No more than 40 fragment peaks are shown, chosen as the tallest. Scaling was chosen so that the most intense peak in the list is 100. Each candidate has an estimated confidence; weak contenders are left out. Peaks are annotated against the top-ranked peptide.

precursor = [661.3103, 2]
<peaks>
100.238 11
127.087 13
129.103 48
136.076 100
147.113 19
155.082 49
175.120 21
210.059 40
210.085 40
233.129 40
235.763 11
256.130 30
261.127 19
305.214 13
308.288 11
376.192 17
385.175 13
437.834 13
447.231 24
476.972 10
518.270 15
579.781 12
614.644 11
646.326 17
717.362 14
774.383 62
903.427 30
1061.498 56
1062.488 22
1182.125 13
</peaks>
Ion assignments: 175.12 is y1 +R, 376.19 is y3 +SN, 447.23 is y4 +A, 518.27 is y5 +A, 646.33 is y6 +Q, 717.36 is y7 +A, 774.38 is y8 +G, 903.43 is y9 +E, 1061.50 is y11 +GT, 579.78 is y12(2+) +P, 261.13 is b2 +YP, 233.13 is a2, 127.09 is int. PG-28, 155.08 is int. PG, 256.13 is int. PGT, 136.08 is imm(Y)
Best candidate: YPGTEGAQAASNR
Certainty: confident, 99%
Chemical formula: C54H84N18O21
Monoisotopic mass: 1320.6058 Da
Bond coverage: 10 of 12
Protein match: Cell division coordinator CpoB (cpoB, Q0K7W7)
Residues: 235-247
Residues whose order the peaks leave open: G3-T4, S11-N12

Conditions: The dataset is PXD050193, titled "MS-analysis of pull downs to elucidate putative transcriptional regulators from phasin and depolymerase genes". This sample is of Cupriavidus necator H16 origin. Conditions of this sample: strain: Re2058/pCB113 (derived from H16); material: promoter pull-down eluate from crude protein extract; medium: mineral salts medium with canola oil and urea; treatment: promoter DNA pull-down. Digestion was done with trypsin. For these measurements the instrument was Q Exactive HF. Note that fragments of known charge are reported as if singly charged.